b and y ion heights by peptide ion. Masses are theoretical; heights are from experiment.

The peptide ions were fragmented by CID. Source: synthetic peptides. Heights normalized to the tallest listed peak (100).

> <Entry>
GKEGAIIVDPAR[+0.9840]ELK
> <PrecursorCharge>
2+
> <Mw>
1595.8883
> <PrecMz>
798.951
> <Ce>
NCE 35
| M/Z | RA | ion |
| ---: | ---: | ---: |
| 260.197 | 4.0 | y2 |
| 315.166 | 3.0 | b3 |
| 372.188 | 2.0 | b4 |
| 389.239 | 8.0 | y3 |
| 443.225 | 10.0 | b5 |
| 521.301 | 1.0 | y9²⁺ |
| 546.325 | 1.0 | y4 |
| 556.309 | 36.0 | b6 |
| 641.872 | 4.0 | y12²⁺ |
| 669.393 | 40.0 | b7 |
| 706.393 | 2.0 | y13²⁺ |
| 714.414 | 86.0 | y6 |
| 725.899 | 2.0 | b14²⁺ |
| 768.461 | 65.0 | b8 |
| 770.441 | 2.0 | y14²⁺ |
| 829.441 | 26.0 | y7 |
| 883.488 | 100.0 | b9 |
| 928.510 | 37.0 | y8 |
| 980.541 | 2.0 | b10 |
| 1041.594 | 49.0 | y9 |
| 1051.578 | 3.0 | b11 |
| 1154.678 | 20.0 | y10 |
| 1208.663 | 3.0 | b12 |
| 1225.715 | 3.0 | y11 |
| 1282.737 | 8.0 | y12 |
| 1337.706 | 7.0 | b13 |
| 1411.779 | 5.0 | y13 |
| 1450.790 | 7.0 | b14 |
$$$$

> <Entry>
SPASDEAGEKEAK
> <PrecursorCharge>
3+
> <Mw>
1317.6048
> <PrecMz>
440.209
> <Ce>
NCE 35
| M/Z | RA | ion |
| ---: | ---: | ---: |
| 147.113 | 3.6 | y1 |
| 185.092 | 16.1 | b2 |
| 218.150 | 23.2 | y2 |
| 238.147 | 5.4 | y4²⁺ |
| 256.129 | 5.4 | b3 |
| 331.179 | 5.4 | y6²⁺ |
| 343.161 | 1.8 | b4 |
| 366.698 | 39.3 | y7²⁺ |
| 431.219 | 28.6 | y8²⁺ |
| 458.188 | 8.9 | b5 |
| 475.287 | 53.6 | y4 |
| 486.717 | 8.9 | b10²⁺ |
| 488.733 | 8.9 | y9²⁺ |
| 532.249 | 60.7 | y10²⁺ |
| 551.238 | 39.3 | b11²⁺ |
| 567.767 | 100.0 | y11²⁺ |
| 586.757 | 5.4 | b12²⁺ |
| 587.231 | 16.1 | b6 |
| 604.330 | 3.6 | y5 |
| 616.294 | 16.1 | y12²⁺ |
| 661.352 | 5.4 | y6 |
$$$$

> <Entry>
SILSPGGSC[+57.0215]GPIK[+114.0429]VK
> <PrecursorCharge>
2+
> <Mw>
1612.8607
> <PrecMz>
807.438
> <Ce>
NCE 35
| M/Z | RA | ion |
| ---: | ---: | ---: |
| 246.181 | 2.0 | y2 |
| 314.207 | 3.0 | b3 |
| 401.239 | 5.0 | b4 |
| 488.319 | 7.0 | y3 |
| 498.292 | 3.0 | b5 |
| 501.774 | 1.0 | y8²⁺ |
| 530.284 | 1.0 | y9²⁺ |
| 555.314 | 1.0 | b6 |
| 558.795 | 3.0 | y10²⁺ |
| 601.403 | 5.0 | y4 |
| 607.322 | 100.0 | y11²⁺ |
| 612.335 | 2.0 | b7 |
| 650.838 | 58.0 | y12²⁺ |
| 684.851 | 2.0 | b13²⁺ |
| 698.456 | 11.0 | y5 |
| 699.367 | 4.0 | b8 |
| 707.380 | 20.0 | y13²⁺ |
| 734.385 | 2.0 | b14²⁺ |
| 755.477 | 9.0 | y6 |
| 763.922 | 4.0 | y14²⁺ |
| 859.398 | 1.0 | b9 |
| 915.508 | 6.0 | y7 |
| 916.419 | 2.0 | b10 |
| 1002.540 | 5.0 | y8 |
| 1059.562 | 3.0 | y9 |
| 1116.583 | 5.0 | y10 |
| 1126.556 | 3.0 | b12 |
| 1213.636 | 42.0 | y11 |
| 1300.668 | 7.0 | y12 |
| 1368.694 | 5.0 | b13 |
| 1413.752 | 1.0 | y13 |
| 1467.762 | 2.0 | b14 |
$$$$

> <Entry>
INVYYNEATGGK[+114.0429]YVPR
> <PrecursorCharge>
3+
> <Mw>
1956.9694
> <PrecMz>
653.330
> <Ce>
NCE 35
| M/Z | RA | ion |
| ---: | ---: | ---: |
| 228.134 | 24.0 | b2 |
| 272.172 | 16.0 | y2 |
| 327.203 | 16.0 | b3 |
| 371.240 | 5.0 | y3 |
| 388.724 | 1.0 | y5²⁺ |
| 417.235 | 1.0 | y6²⁺ |
| 445.746 | 20.0 | y7²⁺ |
| 490.266 | 4.0 | b4 |
| 496.270 | 6.0 | y8²⁺ |
| 531.788 | 7.0 | y9²⁺ |
| 534.303 | 10.0 | y4 |
| 596.309 | 4.0 | y10²⁺ |
| 712.844 | 2.0 | b12²⁺ |
| 734.863 | 100.0 | y12²⁺ |
| 767.372 | 1.0 | b6 |
| 776.441 | 2.0 | y5 |
| 794.376 | 1.0 | b13²⁺ |
| 816.394 | 95.0 | y13²⁺ |
| 833.463 | 3.0 | y6 |
| 843.910 | 2.0 | b14²⁺ |
| 865.928 | 89.0 | y14²⁺ |
| 890.484 | 7.0 | y7 |
| 896.415 | 1.0 | b7 |
| 922.950 | 14.0 | y15²⁺ |
| 967.452 | 1.0 | b8 |
| 991.532 | 6.0 | y8 |
| 1062.569 | 3.0 | y9 |
$$$$

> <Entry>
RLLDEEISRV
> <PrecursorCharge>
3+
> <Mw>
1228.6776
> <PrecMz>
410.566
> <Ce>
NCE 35
| M/Z | RA | ion |
| ---: | ---: | ---: |
| 237.655 | 35.0 | y4²⁺ |
| 270.192 | 6.0 | b2 |
| 274.187 | 9.0 | y2 |
| 302.177 | 8.0 | y5²⁺ |
| 314.177 | 17.0 | b5²⁺ |
| 361.219 | 100.0 | y3 |
| 366.698 | 11.0 | y6²⁺ |
| 378.698 | 63.0 | b6²⁺ |
| 383.277 | 20.0 | b3 |
| 424.211 | 1.0 | y7²⁺ |
| 435.240 | 77.0 | b7²⁺ |
| 474.303 | 70.0 | y4 |
| 478.756 | 10.0 | b8²⁺ |
| 480.753 | 2.0 | y8²⁺ |
| 498.303 | 13.0 | b4 |
| 556.807 | 26.0 | b9²⁺ |
| 603.346 | 10.0 | y5 |
| 627.346 | 21.0 | b5 |
| 756.389 | 45.0 | b6 |
$$$$

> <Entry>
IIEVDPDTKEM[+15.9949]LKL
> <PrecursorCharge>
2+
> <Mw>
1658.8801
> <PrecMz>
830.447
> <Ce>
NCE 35
| M/Z | RA | ion |
| ---: | ---: | ---: |
| 260.197 | 3.0 | y2 |
| 356.218 | 19.0 | b3 |
| 373.281 | 2.0 | y3 |
| 439.754 | 2.0 | y7²⁺ |
| 455.286 | 6.0 | b4 |
| 506.271 | 1.0 | b9²⁺ |
| 520.316 | 4.0 | y4 |
| 545.794 | 23.0 | y9²⁺ |
| 570.313 | 23.0 | b5 |
| 603.308 | 6.0 | y10²⁺ |
| 644.310 | 4.0 | b11²⁺ |
| 649.359 | 5.0 | y5 |
| 652.842 | 15.0 | y11²⁺ |
| 700.853 | 3.0 | b12²⁺ |
| 717.363 | 24.0 | y12²⁺ |
| 764.900 | 4.0 | b13²⁺ |
| 773.905 | 26.0 | y13²⁺ |
| 777.454 | 5.0 | y6 |
| 782.393 | 5.0 | b7 |
| 878.502 | 17.0 | y7 |
| 883.441 | 3.0 | b8 |
| 993.529 | 3.0 | y8 |
| 1011.536 | 3.0 | b9 |
| 1090.581 | 100.0 | y9 |
| 1140.578 | 6.0 | b10 |
| 1205.608 | 32.0 | y10 |
| 1287.614 | 7.0 | b11 |
| 1304.677 | 10.0 | y11 |
| 1400.698 | 16.0 | b12 |
| 1433.719 | 9.0 | y12 |
$$$$

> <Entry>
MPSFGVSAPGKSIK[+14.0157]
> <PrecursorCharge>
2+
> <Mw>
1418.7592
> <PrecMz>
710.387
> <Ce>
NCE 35
| M/Z | RA | ion |
| ---: | ---: | ---: |
| 229.101 | 3.0 | b2 |
| 274.213 | 1.0 | y2 |
| 316.133 | 4.0 | b3 |
| 361.245 | 8.0 | y3 |
| 401.245 | 2.0 | y8²⁺ |
| 450.779 | 3.0 | y9²⁺ |
| 463.201 | 7.0 | b4 |
| 479.290 | 6.0 | y10²⁺ |
| 489.340 | 3.0 | y4 |
| 520.222 | 5.0 | b5 |
| 546.361 | 5.0 | y5 |
| 552.824 | 15.0 | y11²⁺ |
| 573.784 | 6.0 | b12²⁺ |
| 596.340 | 38.0 | y12²⁺ |
| 619.291 | 21.0 | b6 |
| 630.326 | 2.0 | b13²⁺ |
| 643.414 | 52.0 | y6 |
| 644.867 | 68.0 | y13²⁺ |
| 714.451 | 3.0 | y7 |
| 777.360 | 9.0 | b8 |
| 801.483 | 100.0 | y8 |
| 900.551 | 23.0 | y9 |
| 957.573 | 63.0 | y10 |
| 1059.529 | 6.0 | b11 |
| 1104.641 | 18.0 | y11 |
| 1146.561 | 2.0 | b12 |
| 1191.673 | 20.0 | y12 |
| 1259.645 | 7.0 | b13 |
| 1288.726 | 4.0 | y13 |
$$$$

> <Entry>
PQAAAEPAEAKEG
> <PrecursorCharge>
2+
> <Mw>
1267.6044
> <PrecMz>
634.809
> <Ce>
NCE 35
| M/Z | RA | ion |
| ---: | ---: | ---: |
| 226.119 | 29.0 | b2 |
| 297.156 | 24.0 | b3 |
| 333.177 | 12.0 | y3 |
| 351.177 | 3.0 | y7²⁺ |
| 368.193 | 19.0 | b4 |
| 404.214 | 28.0 | y4 |
| 439.230 | 15.0 | b5 |
| 522.254 | 1.0 | y11²⁺ |
| 532.772 | 4.0 | b11²⁺ |
| 533.257 | 11.0 | y5 |
| 568.273 | 65.0 | b6 |
| 586.283 | 6.0 | y12²⁺ |
| 597.293 | 64.0 | b12²⁺ |
| 604.294 | 4.0 | y6 |
| 665.325 | 3.0 | b7 |
| 701.346 | 100.0 | y7 |
| 736.362 | 9.0 | b8 |
| 830.389 | 28.0 | y8 |
| 865.405 | 38.0 | b9 |
| 901.426 | 37.0 | y9 |
| 936.442 | 38.0 | b10 |
| 972.463 | 34.0 | y10 |
| 1043.500 | 88.0 | y11 |
| 1064.537 | 13.0 | b11 |
| 1171.559 | 3.0 | y12 |
$$$$

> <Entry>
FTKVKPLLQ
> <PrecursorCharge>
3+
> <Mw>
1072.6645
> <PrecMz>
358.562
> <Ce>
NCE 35
| M/Z | RA | ion |
| ---: | ---: | ---: |
| 147.076 | 20.0 | y1 |
| 249.123 | 10.0 | b2 |
| 260.160 | 3.0 | y2 |
| 302.694 | 6.0 | b5²⁺ |
| 349.234 | 2.0 | y6²⁺ |
| 377.218 | 2.0 | b3 |
| 407.763 | 16.0 | b7²⁺ |
| 413.281 | 2.0 | y7²⁺ |
| 463.805 | 5.0 | y8²⁺ |
| 464.305 | 100.0 | b8²⁺ |
| 470.297 | 4.0 | y4 |
| 476.287 | 3.0 | b4 |
$$$$

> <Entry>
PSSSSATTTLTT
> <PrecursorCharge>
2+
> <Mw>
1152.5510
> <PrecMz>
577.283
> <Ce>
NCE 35
| M/Z | RA | ion |
| ---: | ---: | ---: |
| 185.092 | 4.8 | b2 |
| 221.113 | 47.6 | y2 |
| 334.197 | 14.3 | y3 |
| 435.245 | 52.4 | y4 |
| 446.188 | 9.5 | b5 |
| 517.225 | 81.0 | b6 |
| 536.293 | 95.2 | y5 |
| 618.273 | 81.0 | b7 |
| 637.340 | 90.5 | y6 |
| 708.377 | 14.3 | y7 |
| 719.321 | 71.4 | b8 |
| 795.409 | 4.8 | y8 |
| 820.368 | 42.9 | b9 |
| 933.452 | 100.0 | b10 |
| 1034.500 | 52.4 | b11 |
$$$$

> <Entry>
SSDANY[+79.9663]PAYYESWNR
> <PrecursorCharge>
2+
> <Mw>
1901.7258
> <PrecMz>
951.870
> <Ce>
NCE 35
| M/Z | RA | ion |
| ---: | ---: | ---: |
| 475.241 | 3.0 | y3 |
| 562.273 | 10.0 | y4 |
| 691.316 | 12.0 | y5 |
| 714.785 | 1.0 | y10²⁺ |
| 718.208 | 31.0 | b6 |
| 771.806 | 6.0 | y11²⁺ |
| 854.379 | 28.0 | y6 |
| 864.838 | 3.0 | y13²⁺ |
| 886.298 | 5.0 | b8 |
| 908.354 | 6.0 | y14²⁺ |
| 1017.442 | 10.0 | y7 |
| 1049.361 | 15.0 | b9 |
| 1088.480 | 1.0 | y8 |
| 1185.532 | 100.0 | y9 |
| 1212.425 | 7.0 | b10 |
| 1341.467 | 7.0 | b11 |
| 1428.562 | 11.0 | y10 |
| 1542.605 | 5.0 | y11 |
| 1614.578 | 2.0 | b13 |
| 1728.669 | 1.0 | y13 |
$$$$

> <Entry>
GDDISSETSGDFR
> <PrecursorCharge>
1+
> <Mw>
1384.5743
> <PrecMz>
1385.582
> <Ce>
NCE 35
| M/Z | RA | ion |
| ---: | ---: | ---: |
| 581.268 | 1.0 | y5 |
| 682.315 | 12.0 | y6 |
| 811.358 | 2.0 | y7 |
| 898.390 | 3.0 | y8 |
| 985.422 | 5.0 | y9 |
| 1098.506 | 100.0 | y10 |
| 1211.470 | 1.0 | b12 |
| 1213.533 | 95.0 | y11 |
$$$$